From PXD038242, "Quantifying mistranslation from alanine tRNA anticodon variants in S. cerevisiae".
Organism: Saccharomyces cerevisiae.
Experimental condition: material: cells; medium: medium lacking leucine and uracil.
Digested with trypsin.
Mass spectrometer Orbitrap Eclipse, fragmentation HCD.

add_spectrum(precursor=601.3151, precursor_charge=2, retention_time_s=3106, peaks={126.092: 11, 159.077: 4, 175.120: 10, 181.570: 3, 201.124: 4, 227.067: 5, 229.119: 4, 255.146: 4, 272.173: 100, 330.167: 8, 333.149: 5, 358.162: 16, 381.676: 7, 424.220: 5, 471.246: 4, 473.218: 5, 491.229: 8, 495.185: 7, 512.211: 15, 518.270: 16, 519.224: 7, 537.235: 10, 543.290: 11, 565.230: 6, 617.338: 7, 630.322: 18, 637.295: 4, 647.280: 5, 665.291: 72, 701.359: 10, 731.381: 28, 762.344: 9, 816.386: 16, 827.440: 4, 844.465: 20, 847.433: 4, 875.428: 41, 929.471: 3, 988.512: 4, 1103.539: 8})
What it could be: {"[Acetyl]-SDILNVSQQR": "99%"}
Modified residues: acetylation on the N-terminus | Molecular formula: C49H84N16O19 | Calculated mass: 1200.6099 Da | Backbone bonds with an ion: 5 of 9 | From protein: Purine nucleoside phosphorylase (PNP1, Q05788) | Position in protein: 2-11 | Order not shown by the fragments: S1-I3, S7-Q9
Peak assignments: y(1)+ (175.12) | y(4)+ (518.27) | y(5)+ (617.34) | y(6)+ (731.38) | y(7)+ (844.47) | b(3)+ (358.16) | b(4)+ (471.25) | y(7)-NH3+ (827.44) | b(2)-H2O+ (227.07) | a(3)+ (330.17)